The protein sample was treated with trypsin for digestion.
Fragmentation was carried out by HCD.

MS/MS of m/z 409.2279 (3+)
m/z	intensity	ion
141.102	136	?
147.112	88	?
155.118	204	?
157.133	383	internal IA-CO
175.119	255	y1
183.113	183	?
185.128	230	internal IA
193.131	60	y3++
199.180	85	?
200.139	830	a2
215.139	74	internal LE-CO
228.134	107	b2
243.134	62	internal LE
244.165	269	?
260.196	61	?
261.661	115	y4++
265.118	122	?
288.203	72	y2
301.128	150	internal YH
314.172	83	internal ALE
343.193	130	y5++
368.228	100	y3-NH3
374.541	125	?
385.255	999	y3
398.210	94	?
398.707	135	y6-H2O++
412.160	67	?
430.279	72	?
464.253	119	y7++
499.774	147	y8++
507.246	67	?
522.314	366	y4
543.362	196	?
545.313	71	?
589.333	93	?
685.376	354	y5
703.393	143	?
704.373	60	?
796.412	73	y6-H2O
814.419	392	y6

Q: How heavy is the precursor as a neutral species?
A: Applying (m/z − 1.00728) × 3 yields 1224.662 Da.

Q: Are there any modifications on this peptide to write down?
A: None to report.

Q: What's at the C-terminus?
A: R (arginine).

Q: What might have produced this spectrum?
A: NIALEYHPLR
Match confidence: confident

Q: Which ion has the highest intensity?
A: Ion: y3. m/z: 385.255. Corresponds to the last 3 residues (PLR), charge 1+.

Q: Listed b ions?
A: b2.